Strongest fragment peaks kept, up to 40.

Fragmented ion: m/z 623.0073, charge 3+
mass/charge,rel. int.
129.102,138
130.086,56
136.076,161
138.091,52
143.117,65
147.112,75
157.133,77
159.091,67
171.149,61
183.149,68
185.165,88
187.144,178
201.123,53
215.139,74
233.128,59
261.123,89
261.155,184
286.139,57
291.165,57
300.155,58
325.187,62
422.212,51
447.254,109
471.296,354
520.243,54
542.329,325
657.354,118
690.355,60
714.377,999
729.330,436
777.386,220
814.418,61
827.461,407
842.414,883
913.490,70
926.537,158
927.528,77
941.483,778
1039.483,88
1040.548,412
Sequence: IPLVFLQDVTGFM[+15.9949]VGSK
Posterior probability: 90%
Molecular formula: C87H139N19O24S | Mass error: +2.1 ppm | Intensity explained: 32% | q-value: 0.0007 | Neutral mass: 1866.000 Da
Fragment annotation:
- y1-18, 129.102
- y1-17, 130.086
- y1, 147.112
- a2, 183.149
- y3, 291.165
- y5-17, 520.243
- y8, 842.414
- b8, 926.537
- y9, 941.483
- y10-17, 1039.483

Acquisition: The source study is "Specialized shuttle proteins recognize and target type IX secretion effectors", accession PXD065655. The specimen is from Flavobacterium johnsoniae. Conditions of this sample: strain: CJ1827 (streptomycin-resistant derivative of ATCC 17061); material: cell lysate; medium: Casitone Yeast Extract (CYE); extract: anti-GFP co-immunoprecipitation after DSSO cross-linking. The enzyme used for digestion was trypsin. Instrument | Q Exactive Plus. The peak lists were processed by MaxQuant, which moves fragments of known charge to their 1+ m/z.